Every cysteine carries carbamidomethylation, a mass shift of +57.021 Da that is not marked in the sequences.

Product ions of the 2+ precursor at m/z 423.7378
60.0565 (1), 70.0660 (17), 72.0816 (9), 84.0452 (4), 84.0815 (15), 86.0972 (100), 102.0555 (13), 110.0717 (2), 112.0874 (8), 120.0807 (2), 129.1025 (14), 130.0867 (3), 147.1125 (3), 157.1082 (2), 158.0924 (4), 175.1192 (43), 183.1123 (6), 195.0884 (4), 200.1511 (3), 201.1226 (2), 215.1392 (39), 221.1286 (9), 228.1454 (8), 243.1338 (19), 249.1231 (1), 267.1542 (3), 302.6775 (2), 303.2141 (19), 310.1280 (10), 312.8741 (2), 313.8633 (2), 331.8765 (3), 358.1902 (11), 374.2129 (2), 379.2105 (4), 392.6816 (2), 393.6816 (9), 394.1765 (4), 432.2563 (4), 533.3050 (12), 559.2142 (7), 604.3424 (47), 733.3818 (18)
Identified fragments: 175.1192 y1 +R, 303.2141 y2 +K, 432.2563 y3 +E, 533.3050 y4 +T, 267.1542 y4^2, 604.3424 y5 +A, 302.6775 y5^2, 733.3818 y6 +E, 243.1338 b2 +LE, 157.1082 y1-H2O, 158.0924 y1-NH3, 358.1902 y6-H2O^2, 215.1392 a2, 84.0452 Imm-E-H2O, 84.0815 Imm-K-NH3, 86.0972 Imm-L/I, 102.0555 Imm-E, 112.0874 Imm-R-NH3
Best match: LEATEKR (prob. 90%); IEATEKR (prob. 5%)
Modified residues: none; Calculated mass: 845.4607 Da; Share of listed intensity explained: 74%; Cleavages seen: 6 of 6; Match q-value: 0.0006; Residues whose order the peaks leave open: none

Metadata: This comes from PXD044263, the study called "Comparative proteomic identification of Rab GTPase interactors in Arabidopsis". Species sampled: Arabidopsis thaliana. The study sought candidate interactors of post-Golgi Rab GTPases in Arabidopsis roots. GFP-tagged RAB-A5c, RAB-A2a and RAB-G3f were pulled down with anti-GFP beads from crosslinked microsomes, with untagged wild-type Col-0 plants as control, about three replicates per line. Interactor lists were ranked by comparing the proteomes. Recorded for this sample: strain: Col-0; material: roots; treatment: naphthyl acetic acid; dose: 5 µM; time: 3 days after treatment (17 days growth); medium: 0.3x Murashige and Skoog, 1% sucrose, liquid; extract: anti-GFP co-immunoprecipitation of crosslinked microsomes. The protease used was trypsin. Instrument of acquisition: Q Exactive.